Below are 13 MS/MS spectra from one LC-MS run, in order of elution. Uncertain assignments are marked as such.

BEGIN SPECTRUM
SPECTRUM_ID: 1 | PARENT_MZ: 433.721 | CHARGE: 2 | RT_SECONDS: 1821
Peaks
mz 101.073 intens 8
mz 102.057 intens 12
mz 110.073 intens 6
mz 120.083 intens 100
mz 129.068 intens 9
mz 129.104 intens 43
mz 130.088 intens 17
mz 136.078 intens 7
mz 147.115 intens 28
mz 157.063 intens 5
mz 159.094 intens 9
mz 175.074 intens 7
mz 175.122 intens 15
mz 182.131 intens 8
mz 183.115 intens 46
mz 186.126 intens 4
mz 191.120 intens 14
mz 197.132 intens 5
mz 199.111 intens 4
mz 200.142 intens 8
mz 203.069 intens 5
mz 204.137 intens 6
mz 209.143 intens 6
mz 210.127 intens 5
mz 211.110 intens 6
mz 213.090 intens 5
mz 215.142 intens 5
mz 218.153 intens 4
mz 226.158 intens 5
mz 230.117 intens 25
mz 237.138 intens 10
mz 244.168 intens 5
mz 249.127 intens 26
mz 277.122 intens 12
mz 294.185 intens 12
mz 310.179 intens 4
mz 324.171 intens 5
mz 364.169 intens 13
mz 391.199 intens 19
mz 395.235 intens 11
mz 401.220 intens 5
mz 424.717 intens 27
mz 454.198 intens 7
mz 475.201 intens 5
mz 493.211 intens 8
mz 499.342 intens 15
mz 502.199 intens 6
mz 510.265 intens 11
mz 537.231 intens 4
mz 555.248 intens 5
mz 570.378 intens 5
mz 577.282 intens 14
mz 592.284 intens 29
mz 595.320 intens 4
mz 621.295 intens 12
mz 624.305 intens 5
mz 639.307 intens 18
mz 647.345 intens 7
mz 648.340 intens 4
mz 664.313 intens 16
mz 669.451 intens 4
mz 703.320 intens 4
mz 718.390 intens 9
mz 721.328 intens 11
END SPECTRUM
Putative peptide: QVEDTFK
Reliability: fairly high
Bonds covered: 5 of 6
Precursor neutral mass: 865.427 Da
Assigned peaks:
101.073: a_1
102.057: imm E
120.083: imm F
129.104: y_1-H2O
130.088: y_1-NH3
147.115: y_1
200.142: a_2
210.127: b_2-H2O
211.110: b_2-NH3
294.185: y_2
395.235: y_3
424.717: prec-H2O^2
454.198: b_4-H2O
510.265: y_4
555.248: b_5-H2O
621.295: y_5-H2O
639.307: y_5
Probably co-isolated: FEVEC(+57.02)GK, charge 2, m/z 434.70; its peaks: y_2 204.137, b_2 277.122, y_3 364.169, y_4 493.211, y_5 592.284, y_6 721.328

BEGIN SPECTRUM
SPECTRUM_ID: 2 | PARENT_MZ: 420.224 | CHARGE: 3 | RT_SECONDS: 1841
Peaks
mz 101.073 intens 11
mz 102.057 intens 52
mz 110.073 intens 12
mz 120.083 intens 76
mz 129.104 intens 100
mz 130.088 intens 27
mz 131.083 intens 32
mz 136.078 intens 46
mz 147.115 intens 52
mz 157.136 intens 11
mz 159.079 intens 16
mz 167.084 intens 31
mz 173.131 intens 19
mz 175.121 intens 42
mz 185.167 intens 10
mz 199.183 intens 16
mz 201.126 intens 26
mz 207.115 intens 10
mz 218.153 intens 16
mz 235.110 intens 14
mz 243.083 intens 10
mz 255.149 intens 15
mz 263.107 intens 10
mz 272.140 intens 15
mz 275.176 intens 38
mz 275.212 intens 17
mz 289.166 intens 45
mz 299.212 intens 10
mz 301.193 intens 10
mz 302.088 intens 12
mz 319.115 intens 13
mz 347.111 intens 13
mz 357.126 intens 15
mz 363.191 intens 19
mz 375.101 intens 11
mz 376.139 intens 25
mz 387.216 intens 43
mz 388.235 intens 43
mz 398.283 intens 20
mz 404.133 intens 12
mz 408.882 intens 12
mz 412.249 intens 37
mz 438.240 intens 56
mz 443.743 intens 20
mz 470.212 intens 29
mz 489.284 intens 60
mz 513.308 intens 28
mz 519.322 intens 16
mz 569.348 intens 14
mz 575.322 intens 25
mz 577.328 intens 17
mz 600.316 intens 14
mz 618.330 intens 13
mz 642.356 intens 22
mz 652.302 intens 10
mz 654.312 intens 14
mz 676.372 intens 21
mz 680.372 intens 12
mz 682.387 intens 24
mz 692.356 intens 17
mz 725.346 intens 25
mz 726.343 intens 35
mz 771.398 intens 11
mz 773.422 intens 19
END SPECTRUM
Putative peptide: unidentified
Precursor neutral mass: 1257.650 Da

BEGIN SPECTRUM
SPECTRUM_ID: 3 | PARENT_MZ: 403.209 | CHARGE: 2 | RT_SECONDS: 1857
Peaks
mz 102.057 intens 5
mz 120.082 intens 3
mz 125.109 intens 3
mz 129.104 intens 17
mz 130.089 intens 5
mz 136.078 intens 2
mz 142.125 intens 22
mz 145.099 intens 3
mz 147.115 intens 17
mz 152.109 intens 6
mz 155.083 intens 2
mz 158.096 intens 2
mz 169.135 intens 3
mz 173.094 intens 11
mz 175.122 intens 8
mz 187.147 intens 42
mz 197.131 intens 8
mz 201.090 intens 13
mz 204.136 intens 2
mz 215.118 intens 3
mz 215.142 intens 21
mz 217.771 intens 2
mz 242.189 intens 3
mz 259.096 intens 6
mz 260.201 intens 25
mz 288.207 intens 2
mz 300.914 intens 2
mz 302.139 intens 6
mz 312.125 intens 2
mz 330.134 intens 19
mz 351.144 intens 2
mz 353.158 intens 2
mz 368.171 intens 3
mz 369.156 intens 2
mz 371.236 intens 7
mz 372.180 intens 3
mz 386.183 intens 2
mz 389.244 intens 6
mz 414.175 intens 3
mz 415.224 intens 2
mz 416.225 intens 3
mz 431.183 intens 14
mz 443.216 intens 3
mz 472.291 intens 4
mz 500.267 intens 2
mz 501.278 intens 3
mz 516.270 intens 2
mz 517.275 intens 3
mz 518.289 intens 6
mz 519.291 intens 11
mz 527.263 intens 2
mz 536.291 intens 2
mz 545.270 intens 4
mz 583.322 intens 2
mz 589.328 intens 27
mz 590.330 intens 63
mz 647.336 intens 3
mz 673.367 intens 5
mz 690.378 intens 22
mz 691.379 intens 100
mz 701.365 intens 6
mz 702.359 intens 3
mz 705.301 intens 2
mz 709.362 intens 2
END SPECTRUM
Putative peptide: none found
Precursor neutral mass: 804.403 Da

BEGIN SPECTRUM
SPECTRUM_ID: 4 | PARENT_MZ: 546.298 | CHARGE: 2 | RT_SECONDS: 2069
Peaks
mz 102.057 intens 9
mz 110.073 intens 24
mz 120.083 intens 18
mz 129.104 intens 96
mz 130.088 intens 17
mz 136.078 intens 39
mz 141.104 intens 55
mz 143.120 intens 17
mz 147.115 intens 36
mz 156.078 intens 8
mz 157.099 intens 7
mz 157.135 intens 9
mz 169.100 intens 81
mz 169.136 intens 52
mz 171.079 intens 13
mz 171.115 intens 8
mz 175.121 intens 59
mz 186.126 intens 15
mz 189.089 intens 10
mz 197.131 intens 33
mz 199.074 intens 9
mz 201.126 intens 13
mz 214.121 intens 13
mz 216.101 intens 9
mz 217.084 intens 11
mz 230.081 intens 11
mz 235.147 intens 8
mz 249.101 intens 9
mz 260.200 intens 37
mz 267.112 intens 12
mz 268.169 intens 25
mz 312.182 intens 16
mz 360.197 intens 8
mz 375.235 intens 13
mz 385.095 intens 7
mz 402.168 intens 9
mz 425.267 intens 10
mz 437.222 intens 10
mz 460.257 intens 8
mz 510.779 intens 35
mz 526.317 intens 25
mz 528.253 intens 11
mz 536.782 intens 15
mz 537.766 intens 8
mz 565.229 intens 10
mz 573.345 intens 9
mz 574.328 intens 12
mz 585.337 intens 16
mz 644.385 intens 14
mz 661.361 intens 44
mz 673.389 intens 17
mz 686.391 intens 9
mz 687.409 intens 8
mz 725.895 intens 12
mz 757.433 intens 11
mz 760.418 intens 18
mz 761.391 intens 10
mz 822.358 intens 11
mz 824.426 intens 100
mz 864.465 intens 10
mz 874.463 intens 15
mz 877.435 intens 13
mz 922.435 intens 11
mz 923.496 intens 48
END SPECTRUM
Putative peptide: KSMIEQDIK
Reliability: very low
Precursor neutral mass: 1090.581 Da
Assigned peaks:
130.088: y_1-NH3
147.115: y_1
260.200: y_2
460.257: b_4

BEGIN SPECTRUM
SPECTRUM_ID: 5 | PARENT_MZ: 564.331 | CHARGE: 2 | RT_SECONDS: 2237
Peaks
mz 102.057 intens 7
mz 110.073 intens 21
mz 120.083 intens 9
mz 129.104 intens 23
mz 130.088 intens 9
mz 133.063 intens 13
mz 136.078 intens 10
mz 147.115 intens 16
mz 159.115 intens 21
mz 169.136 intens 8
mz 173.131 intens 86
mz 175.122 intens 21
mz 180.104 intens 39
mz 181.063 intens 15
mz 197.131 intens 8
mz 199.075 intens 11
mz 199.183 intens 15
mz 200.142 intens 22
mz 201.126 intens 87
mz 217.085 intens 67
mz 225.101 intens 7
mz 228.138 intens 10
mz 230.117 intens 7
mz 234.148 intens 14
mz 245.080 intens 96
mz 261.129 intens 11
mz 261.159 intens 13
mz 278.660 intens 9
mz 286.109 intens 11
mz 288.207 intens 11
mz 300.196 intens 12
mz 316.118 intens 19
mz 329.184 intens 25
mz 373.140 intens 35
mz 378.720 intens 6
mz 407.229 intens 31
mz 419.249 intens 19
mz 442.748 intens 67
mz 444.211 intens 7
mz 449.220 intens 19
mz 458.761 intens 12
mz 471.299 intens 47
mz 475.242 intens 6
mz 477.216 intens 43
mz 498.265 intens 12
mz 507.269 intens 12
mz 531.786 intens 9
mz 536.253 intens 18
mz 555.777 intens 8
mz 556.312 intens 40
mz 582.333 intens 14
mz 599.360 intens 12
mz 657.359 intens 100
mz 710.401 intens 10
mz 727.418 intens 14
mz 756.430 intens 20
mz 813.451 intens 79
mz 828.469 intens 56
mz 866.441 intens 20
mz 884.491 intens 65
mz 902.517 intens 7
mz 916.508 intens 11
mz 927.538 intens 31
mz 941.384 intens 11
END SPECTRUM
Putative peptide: unassigned
Precursor neutral mass: 1126.647 Da

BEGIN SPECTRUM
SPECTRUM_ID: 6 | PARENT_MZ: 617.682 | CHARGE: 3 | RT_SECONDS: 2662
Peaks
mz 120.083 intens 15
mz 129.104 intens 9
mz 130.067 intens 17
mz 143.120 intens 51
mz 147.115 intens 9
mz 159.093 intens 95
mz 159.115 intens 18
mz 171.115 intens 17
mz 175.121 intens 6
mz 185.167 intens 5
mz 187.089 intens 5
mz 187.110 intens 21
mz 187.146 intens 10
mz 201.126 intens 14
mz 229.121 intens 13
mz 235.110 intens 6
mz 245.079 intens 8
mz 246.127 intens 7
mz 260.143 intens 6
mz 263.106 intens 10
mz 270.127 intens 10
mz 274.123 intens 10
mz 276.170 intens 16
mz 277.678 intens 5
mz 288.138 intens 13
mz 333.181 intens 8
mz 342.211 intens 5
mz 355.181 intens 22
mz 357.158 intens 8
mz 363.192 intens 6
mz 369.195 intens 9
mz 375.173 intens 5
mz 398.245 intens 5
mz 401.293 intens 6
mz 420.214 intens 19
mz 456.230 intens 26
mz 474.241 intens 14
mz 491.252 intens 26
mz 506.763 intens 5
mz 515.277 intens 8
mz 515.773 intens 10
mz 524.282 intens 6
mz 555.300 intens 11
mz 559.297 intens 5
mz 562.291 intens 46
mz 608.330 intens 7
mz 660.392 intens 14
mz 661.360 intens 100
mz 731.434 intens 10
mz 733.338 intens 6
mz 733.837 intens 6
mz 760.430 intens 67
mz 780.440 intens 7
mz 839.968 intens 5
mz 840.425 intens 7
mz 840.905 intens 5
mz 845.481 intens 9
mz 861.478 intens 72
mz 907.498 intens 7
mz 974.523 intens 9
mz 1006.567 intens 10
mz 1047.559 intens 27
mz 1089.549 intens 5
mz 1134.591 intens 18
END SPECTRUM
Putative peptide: unidentified
Precursor neutral mass: 1850.024 Da

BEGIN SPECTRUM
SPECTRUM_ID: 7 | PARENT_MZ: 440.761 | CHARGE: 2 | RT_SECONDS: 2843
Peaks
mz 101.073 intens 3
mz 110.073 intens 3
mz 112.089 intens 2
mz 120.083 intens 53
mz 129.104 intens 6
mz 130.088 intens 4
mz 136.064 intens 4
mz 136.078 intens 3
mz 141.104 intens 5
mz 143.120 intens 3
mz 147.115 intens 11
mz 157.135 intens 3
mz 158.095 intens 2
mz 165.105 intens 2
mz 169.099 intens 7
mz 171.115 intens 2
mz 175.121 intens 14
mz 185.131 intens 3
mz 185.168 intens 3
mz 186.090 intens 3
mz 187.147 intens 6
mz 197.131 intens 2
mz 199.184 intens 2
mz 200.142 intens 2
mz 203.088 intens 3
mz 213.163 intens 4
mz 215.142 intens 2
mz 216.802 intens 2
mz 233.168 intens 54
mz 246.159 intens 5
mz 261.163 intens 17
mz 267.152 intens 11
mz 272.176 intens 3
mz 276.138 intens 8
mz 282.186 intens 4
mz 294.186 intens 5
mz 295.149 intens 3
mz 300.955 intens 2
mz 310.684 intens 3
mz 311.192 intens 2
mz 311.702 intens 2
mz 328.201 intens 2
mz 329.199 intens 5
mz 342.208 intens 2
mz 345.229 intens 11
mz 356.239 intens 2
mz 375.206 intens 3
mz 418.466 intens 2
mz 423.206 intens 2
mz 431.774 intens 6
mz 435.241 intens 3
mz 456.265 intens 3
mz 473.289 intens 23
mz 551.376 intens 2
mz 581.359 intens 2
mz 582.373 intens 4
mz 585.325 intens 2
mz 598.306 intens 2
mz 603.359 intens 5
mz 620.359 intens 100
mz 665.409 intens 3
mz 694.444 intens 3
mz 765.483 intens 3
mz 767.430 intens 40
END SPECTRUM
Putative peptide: IFFQVAR
Reliability: high
Bonds covered: 6 of 6
Precursor neutral mass: 879.507 Da
Assigned peaks:
101.073: imm Q
112.089: imm R-NH3
120.083: imm F
143.120: internal VA-CO
158.095: y_1-NH3
171.115: internal VA
175.121: y_1
233.168: a_2
246.159: y_2
261.163: b_2
267.152: internal FF-CO
276.138: internal FQ
295.149: internal FF
310.684: y_5^2
328.201: y_3-NH3
345.229: y_3
375.206: internal FQV
423.206: internal FFQ
456.265: y_4-NH3
473.289: y_4
620.359: y_5
767.430: y_6

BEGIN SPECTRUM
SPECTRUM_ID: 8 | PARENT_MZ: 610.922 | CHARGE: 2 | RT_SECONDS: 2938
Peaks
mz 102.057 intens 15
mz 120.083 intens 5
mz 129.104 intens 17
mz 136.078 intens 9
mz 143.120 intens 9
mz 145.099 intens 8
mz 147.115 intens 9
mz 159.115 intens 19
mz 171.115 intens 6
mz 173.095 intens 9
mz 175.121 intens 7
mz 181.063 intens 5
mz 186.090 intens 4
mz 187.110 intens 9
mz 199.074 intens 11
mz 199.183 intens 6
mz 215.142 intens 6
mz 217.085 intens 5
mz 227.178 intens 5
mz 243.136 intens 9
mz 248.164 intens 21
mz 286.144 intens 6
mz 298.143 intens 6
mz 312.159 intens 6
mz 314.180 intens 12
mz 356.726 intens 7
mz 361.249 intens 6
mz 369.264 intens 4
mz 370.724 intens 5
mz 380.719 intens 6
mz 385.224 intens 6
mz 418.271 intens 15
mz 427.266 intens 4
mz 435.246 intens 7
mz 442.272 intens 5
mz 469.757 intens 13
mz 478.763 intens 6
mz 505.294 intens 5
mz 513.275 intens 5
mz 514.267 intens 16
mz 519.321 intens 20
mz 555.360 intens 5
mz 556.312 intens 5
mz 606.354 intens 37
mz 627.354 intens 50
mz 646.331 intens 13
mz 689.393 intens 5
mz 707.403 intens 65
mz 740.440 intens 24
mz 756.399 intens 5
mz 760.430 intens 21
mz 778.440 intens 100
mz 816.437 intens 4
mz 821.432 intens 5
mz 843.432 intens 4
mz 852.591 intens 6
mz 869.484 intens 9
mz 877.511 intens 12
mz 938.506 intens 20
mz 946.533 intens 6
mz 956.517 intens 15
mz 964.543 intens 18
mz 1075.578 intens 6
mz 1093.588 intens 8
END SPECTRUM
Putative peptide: unknown
Precursor neutral mass: 1219.829 Da

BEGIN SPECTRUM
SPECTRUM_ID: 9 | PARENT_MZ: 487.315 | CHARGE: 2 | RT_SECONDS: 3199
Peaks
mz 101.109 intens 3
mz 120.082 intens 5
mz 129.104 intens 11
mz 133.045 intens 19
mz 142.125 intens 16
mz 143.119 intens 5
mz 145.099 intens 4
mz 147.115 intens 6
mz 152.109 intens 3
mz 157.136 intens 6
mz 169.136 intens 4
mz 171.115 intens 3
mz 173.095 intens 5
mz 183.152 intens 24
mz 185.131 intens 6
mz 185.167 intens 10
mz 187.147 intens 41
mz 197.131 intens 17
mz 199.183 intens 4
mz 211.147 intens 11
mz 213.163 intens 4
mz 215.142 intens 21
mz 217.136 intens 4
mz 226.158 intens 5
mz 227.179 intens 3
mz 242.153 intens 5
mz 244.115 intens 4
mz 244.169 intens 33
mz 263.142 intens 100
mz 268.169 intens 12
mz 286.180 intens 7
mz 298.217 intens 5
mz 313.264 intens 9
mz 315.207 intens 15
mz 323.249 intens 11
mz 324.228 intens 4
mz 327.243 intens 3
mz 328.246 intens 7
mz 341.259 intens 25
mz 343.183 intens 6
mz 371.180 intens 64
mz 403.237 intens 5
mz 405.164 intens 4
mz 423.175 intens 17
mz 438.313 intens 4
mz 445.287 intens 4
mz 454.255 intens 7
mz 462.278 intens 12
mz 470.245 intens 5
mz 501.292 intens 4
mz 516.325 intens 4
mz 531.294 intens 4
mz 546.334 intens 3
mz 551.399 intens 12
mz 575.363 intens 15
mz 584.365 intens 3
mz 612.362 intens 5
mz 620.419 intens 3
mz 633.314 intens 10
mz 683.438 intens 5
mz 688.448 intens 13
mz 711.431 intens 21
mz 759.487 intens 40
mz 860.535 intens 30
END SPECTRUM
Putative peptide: LTALGKSKR
Reliability: low
Precursor neutral mass: 972.615 Da
Assigned peaks:
101.109: imm K
187.147: a_2
197.131: b_2-H2O
215.142: b_2
242.153: internal ALG
268.169: b_3-H2O
286.180: b_3
575.363: y_5
688.448: y_6
759.487: y_7
860.535: y_8

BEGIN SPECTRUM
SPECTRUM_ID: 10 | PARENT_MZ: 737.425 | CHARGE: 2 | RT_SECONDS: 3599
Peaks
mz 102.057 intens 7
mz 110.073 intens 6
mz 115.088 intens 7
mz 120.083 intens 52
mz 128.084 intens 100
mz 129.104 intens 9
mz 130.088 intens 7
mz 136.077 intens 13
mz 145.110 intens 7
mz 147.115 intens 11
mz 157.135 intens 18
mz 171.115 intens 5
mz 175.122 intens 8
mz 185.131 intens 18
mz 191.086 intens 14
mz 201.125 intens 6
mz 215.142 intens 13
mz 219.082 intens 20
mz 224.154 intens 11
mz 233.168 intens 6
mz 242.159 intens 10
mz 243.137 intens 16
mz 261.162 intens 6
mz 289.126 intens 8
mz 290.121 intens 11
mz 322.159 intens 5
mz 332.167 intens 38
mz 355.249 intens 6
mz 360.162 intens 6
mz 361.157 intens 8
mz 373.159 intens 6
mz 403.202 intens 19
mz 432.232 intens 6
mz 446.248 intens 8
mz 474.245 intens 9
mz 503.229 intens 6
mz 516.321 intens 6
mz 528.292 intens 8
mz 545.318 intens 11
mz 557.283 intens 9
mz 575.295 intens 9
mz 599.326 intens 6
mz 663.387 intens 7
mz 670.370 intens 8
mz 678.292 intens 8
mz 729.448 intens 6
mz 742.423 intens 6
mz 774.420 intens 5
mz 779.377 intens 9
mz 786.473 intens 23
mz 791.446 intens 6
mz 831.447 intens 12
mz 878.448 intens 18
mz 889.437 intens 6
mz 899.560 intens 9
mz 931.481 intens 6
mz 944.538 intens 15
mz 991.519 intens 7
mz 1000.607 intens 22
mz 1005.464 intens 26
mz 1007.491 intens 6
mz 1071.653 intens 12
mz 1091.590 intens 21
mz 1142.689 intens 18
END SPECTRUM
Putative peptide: ATVMATLQNLKQR
Reliability: medium
Precursor neutral mass: 1472.835 Da
Assigned peaks:
175.122: y_1
403.202: b_4
446.248: a_5
474.245: b_5
557.283: b_6-H2O
575.295: b_6
670.370: b_7-H2O
786.473: y_6
899.560: y_7
1000.607: y_8
1071.653: y_9

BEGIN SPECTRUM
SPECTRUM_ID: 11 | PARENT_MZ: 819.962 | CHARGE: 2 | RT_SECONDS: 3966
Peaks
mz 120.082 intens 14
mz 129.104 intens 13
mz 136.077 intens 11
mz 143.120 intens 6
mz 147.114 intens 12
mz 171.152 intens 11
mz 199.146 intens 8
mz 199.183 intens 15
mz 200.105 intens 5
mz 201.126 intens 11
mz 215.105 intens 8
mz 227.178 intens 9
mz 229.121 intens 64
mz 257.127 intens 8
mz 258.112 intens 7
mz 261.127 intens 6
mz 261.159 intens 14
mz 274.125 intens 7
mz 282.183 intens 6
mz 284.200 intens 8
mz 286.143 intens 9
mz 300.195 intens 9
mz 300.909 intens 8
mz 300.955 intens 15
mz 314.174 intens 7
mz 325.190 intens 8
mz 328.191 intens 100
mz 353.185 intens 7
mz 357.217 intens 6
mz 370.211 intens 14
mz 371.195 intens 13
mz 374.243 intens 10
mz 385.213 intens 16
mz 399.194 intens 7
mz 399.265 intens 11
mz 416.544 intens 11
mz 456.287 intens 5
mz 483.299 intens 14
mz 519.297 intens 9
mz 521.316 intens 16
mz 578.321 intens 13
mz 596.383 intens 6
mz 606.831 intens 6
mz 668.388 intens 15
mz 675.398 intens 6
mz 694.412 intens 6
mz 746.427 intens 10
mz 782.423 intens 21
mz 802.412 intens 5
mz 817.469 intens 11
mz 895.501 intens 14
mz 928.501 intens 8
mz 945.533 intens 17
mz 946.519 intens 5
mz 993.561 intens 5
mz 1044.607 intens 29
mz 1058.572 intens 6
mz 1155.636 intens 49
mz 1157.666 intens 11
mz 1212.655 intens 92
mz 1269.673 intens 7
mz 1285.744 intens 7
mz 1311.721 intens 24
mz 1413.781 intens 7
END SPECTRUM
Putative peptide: unassigned
Precursor neutral mass: 1637.909 Da

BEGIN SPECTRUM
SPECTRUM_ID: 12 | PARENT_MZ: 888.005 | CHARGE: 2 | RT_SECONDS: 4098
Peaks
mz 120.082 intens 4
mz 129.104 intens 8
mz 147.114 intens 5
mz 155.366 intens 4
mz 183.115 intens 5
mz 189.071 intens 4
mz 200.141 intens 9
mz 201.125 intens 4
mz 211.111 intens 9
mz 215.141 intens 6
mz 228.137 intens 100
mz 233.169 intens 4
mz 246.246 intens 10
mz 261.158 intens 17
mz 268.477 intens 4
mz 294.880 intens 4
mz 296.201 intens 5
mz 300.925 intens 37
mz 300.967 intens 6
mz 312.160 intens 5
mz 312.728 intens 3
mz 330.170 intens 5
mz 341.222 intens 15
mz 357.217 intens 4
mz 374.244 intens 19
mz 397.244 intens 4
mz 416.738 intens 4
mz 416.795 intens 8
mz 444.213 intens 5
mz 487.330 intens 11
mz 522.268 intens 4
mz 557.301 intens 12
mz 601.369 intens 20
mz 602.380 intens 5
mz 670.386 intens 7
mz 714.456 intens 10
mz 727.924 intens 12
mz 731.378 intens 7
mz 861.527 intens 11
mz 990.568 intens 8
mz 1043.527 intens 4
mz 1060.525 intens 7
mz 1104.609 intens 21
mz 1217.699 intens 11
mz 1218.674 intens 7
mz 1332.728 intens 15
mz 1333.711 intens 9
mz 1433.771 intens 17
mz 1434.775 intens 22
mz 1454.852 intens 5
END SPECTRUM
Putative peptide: none found
Precursor neutral mass: 1773.995 Da
Seems to contain ions of: LNITDINEFINILNK, charge 2, m/z 887.50; its peaks: y_1 147.114, y_5 601.369, y_6 714.456, y_8 990.568, b_9 1060.525, y_9 1104.609, y_12 1433.771

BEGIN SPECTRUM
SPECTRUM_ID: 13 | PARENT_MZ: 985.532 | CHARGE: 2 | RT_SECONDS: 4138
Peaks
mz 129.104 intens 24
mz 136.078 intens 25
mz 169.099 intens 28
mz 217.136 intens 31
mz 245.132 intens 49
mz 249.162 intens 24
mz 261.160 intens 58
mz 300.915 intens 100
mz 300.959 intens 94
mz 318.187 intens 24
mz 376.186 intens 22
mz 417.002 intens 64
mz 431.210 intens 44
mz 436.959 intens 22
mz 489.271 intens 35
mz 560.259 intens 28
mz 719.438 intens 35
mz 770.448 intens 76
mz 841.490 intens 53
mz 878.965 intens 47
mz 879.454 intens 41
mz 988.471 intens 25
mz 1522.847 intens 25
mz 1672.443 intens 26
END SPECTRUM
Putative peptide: unassigned
Precursor neutral mass: 1969.049 Da

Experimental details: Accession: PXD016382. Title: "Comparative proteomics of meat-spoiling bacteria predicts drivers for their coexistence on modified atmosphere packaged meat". Sample conditions: material: bacterial cells; medium: meat simulation medium; time: exponential growth phase. The proteins had been digested by trypsin. The spectra come from Q Exactive HF-X, and fragmentation was by HCD.